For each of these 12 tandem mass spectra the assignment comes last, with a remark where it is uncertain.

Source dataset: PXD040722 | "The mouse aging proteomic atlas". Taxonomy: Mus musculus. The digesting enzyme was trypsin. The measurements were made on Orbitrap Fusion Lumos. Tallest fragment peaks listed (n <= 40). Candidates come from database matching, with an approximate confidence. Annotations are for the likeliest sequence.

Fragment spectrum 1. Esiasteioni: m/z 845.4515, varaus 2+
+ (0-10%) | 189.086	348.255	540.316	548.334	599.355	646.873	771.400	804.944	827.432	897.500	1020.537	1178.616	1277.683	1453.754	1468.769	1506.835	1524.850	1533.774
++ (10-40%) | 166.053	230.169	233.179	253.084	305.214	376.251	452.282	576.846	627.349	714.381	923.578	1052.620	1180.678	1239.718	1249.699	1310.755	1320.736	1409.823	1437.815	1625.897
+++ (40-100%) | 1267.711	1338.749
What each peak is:
ion	m/z
y1	166.05
y2-CH4SO	189.09
y2	253.08
intact tag	305.21
a1	348.26
b1	376.25
int(K[+304.2071]D)	548.33
b3	923.58
b4	1052.62
b5	1180.68
a6	1239.72
b6-H2O	1249.70
b6	1267.71
a7	1310.76
b7-H2O	1320.74
b7	1338.75
a8	1409.82
b8	1437.82
b9-H2O	1506.84
b9	1524.85
Proposed peptide: [+304.2071]-AK[+304.2071]DEQSAVSM[+15.9949] (99%)
Mass error: -0.9 ppm; Bond coverage: 8 of 9; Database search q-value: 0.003; Precursor neutral mass: 1688.888 Da; Cleavage: one end was not made by the enzyme

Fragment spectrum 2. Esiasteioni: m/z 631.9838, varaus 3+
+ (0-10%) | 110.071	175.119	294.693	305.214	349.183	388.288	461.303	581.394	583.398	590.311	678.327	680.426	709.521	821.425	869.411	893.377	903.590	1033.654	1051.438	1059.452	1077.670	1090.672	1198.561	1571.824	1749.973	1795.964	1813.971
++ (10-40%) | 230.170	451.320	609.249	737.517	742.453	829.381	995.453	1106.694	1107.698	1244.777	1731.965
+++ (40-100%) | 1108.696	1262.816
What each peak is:
ion	m/z
immonium H	110.07
y2²⁺	294.69
intact tag	305.21
y1	451.32
b3	678.33
y4	742.45
b6	1051.44
Proposed peptide: [+304.2071]-EEDEEDTPGHK[+304.2071] (80%)
Precursor neutral mass: 1892.930 Da

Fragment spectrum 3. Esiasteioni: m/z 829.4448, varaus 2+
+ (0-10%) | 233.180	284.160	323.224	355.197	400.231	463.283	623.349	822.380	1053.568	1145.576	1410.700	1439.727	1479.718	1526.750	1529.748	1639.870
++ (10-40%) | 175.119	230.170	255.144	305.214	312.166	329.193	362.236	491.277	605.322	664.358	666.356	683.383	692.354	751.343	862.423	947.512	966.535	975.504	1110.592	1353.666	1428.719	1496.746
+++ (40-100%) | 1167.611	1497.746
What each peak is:
ion	m/z
y1	175.12
y2-NH3	255.14
int(P[+15.9949]GL)	284.16
intact tag	305.21
y3-NH3	312.17
y3	329.19
int(P[+15.9949]GIA)	355.20
b1	362.24
y4	400.23
a2	463.28
b2	491.28
b4	605.32
a5	664.36
y7-NH3	666.36
y7	683.38
b5	692.35
b7	862.42
a8	947.51
y10	966.54
b8	975.50
y11	1053.57
y12	1110.59
b10	1145.58
y13	1167.61
Proposed peptide: [+304.2071]-GEGGSP[+15.9949]GLP[+15.9949]GIAGPR (75%)
Precursor neutral mass: 1656.875 Da

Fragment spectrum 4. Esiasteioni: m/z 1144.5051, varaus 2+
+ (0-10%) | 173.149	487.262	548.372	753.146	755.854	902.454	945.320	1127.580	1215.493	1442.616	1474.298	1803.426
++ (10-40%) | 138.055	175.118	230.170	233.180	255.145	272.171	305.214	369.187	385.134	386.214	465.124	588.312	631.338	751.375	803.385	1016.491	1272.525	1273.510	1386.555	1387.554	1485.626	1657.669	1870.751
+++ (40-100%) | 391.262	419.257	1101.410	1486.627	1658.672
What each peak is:
ion	m/z
y1	175.12
y2-NH3	255.15
y2	272.17
intact tag	305.21
y3-NH3	369.19
int(PDGD)	385.13
y3	386.21
a1	391.26
b1	419.26
int(PW[+31.9898]C[+45.9877])	465.12
y4	487.26
y5	588.31
b3	631.34
y6	751.38
b5	803.39
b6	902.45
b7	1016.49
y8-NH3	1101.41
y9	1215.49
y10	1272.53
y11	1386.56
y12	1485.63
y14	1657.67
Proposed peptide: [+304.2071]-NPDGDVNGPW[+31.9898]C[+45.9877]YTTNPR (40%)
Precursor neutral mass: 2286.996 Da

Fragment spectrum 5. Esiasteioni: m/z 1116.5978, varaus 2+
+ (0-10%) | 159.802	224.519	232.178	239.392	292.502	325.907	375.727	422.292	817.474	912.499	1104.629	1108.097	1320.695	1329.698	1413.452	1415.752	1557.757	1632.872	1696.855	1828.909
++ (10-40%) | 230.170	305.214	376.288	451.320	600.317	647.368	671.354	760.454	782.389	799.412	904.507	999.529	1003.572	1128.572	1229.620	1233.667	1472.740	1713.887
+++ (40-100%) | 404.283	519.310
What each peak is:
ion	m/z
intact tag	305.21
a1	376.29
b1	404.28
y1	451.32
b2	519.31
y2	600.32
b3	647.37
y3	671.35
b4	760.45
y4-NH3	782.39
y4	799.41
b5	817.47
b6	904.51
y5	912.50
y6	999.53
b7	1003.57
b8	1104.63
y7	1128.57
y8	1229.62
b9	1233.67
b10	1320.70
y11	1472.74
b13	1632.87
y13-NH3	1696.86
y13	1713.89
y14	1828.91
Proposed peptide: [+304.2071]-VN[+0.9840]QIGSVTESIQAC[+45.9877]K[+304.2071] (60%) / [+304.2071]-VN[+0.9840]QIGSVTESLQAC[+45.9877]K[+304.2071] (30%)
Precursor neutral mass: 2231.181 Da

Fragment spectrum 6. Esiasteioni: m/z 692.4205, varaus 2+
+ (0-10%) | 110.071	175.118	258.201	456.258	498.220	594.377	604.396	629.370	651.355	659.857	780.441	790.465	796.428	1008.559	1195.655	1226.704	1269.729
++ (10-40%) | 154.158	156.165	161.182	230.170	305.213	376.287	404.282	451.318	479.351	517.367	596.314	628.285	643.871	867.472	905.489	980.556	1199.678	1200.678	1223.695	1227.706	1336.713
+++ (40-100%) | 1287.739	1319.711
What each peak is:
ion	m/z
intact tag	305.21
a1	376.29
b1	404.28
y1	451.32
b2	517.37
b3	604.40
y4	780.44
y5	867.47
y6	980.56
Proposed peptide: [+304.2071]-VLSP[+15.9949]ESK[+304.2071] (55%)
Precursor neutral mass: 1382.826 Da

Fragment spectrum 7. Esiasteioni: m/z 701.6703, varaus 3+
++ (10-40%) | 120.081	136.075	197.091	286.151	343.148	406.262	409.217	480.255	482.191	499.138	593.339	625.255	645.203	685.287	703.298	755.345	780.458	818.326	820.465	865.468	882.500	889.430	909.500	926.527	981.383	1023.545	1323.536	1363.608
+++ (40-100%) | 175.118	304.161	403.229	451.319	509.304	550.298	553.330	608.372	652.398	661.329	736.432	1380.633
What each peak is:
ion	m/z
immonium F	120.08
immonium Y	136.08
y1	175.12
y2-H2O	286.15
y2	304.16
y5-H2O²⁺	343.15
y3	403.23
b1	406.26
y7-H2O²⁺	482.19
y4	550.30
b2	553.33
b3	652.40
y5-H2O	685.29
y5	703.30
b4	780.46
y6	818.33
b5	909.50
y7	981.38
b6	1023.55
y10	1323.54
Proposed peptide: [+304.2071]-TFVQENVYDEFVER with an aluminium ion in place of three protons (+23.958 Da) (unlocalised) (90%)
Precursor neutral mass: 2101.989 Da

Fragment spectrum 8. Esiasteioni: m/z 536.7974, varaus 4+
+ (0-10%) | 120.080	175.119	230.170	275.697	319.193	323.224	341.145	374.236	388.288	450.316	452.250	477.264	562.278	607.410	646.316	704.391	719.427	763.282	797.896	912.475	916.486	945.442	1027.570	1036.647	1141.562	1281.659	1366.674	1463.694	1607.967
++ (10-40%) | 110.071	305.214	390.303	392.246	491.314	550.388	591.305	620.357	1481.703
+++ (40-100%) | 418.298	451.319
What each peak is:
ion	m/z
y2²⁺	275.70
intact tag	305.21
int(PAGD)	341.15
b1	392.25
y1	451.32
b2	491.31
y2	550.39
b3	620.36
b4	719.43
b6	945.44
b8	1141.56
b11	1366.67
b12-H2O	1463.69
b12	1481.70
Proposed peptide: [+304.2071]-SVEVSDPVPAGDLVK[+304.2071] and an aluminium ion in place of three protons (+23.958 Da), position not fixed by the fragments (90%)
Precursor neutral mass: 2143.160 Da

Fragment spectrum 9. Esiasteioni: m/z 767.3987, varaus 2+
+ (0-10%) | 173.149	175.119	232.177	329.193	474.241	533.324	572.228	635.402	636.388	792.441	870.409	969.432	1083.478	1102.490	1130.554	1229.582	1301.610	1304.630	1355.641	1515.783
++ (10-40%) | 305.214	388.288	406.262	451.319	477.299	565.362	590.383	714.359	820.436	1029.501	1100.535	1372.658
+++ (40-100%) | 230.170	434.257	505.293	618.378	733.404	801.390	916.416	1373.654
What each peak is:
ion	m/z
intact tag	305.21
a1	406.26
b1	434.26
y1	451.32
a2	477.30
b2	505.29
y2	565.36
a3	590.38
b3	618.38
y3	714.36
b4	733.40
a5	792.44
y4	801.39
b5	820.44
y5	916.42
b6	969.43
y6	1029.50
b7	1083.48
y7	1100.54
Proposed peptide: [+304.2071]-EALN[+0.9840]SC[+45.9877]NK[+304.2071] (90%)
Precursor neutral mass: 1532.783 Da

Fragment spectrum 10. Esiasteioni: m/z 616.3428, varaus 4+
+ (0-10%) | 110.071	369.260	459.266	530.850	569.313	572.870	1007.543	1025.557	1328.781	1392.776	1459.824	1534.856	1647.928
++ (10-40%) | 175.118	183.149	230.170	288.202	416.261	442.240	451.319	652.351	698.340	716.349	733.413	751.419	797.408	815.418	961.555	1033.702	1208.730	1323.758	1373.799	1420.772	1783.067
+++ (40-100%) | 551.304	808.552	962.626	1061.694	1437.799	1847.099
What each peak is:
ion	m/z
immonium H	110.07
y1	175.12
y2	288.20
b1²⁺	369.26
y3	416.26
y5	716.35
b2	808.55
y6	815.42
b4	962.63
y8	1025.56
a5	1033.70
b5	1061.69
b6	1208.73
b7	1323.76
b8-CH4SO	1373.80
b8-NH3	1420.77
b8	1437.80
b9	1534.86
b10	1647.93
Proposed peptide: [+304.2071]-K[+304.2071]APGVM[+15.9949]DNPLVM[+31.9898]HQLR (85%)
Mass error: -0.4 ppm; Bond coverage: 13 of 15; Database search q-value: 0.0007; Precursor neutral mass: 2461.342 Da

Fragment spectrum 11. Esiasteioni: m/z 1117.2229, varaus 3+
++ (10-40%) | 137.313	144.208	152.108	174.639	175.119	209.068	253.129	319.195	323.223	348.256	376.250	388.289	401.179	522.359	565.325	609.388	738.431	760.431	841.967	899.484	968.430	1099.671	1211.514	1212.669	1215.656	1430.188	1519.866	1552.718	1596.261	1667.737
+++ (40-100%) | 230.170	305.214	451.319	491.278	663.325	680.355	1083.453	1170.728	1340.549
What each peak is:
ion	m/z
intact tag	305.21
a1	348.26
b1	376.25
y1	451.32
b2	491.28
y2	522.36
y3	609.39
b4	663.33
y4	738.43
y8²⁺	760.43
y9²⁺	841.97
y10²⁺	899.48
b6	968.43
b7	1083.45
y5	1170.73
b8	1211.51
b9	1340.55
y19²⁺	1430.19
y8	1519.87
b11	1552.72
b12	1667.74
Proposed peptide: [+304.2071]-ADGDW[+3.9949]DDQEVLDYFSDK[+304.2071]ESAK[+304.2071] (90%)
Mass error: +0.4 ppm; Bond coverage: 15 of 20; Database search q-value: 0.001; Precursor neutral mass: 3348.647 Da

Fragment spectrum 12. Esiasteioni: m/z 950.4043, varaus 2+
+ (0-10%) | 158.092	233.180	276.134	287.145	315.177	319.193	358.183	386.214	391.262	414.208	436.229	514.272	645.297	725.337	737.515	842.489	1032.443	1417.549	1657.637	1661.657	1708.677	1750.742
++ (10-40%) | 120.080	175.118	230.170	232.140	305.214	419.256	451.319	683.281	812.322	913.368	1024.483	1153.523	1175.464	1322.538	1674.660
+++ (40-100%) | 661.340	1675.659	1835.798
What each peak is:
ion	m/z
immonium F	120.08
y1-NH3	158.09
y1	175.12
y2	232.14
intact tag	305.21
y3-CH4SO	315.18
y4-CH4SO	386.21
a1	391.26
b1	419.26
y5-CH4SO	514.27
y6-CH4SO	661.34
b3	683.28
y6	725.34
b4	812.32
b5	913.37
y9-CH4SO	1024.48
y10-CH4SO	1153.52
b7	1175.46
b8	1322.54
y12-CH4SO	1417.55
Proposed peptide: [+304.2071]-NC[+45.9877]DETFDFQAM[+15.9949]GR (90%)
Precursor neutral mass: 1898.794 Da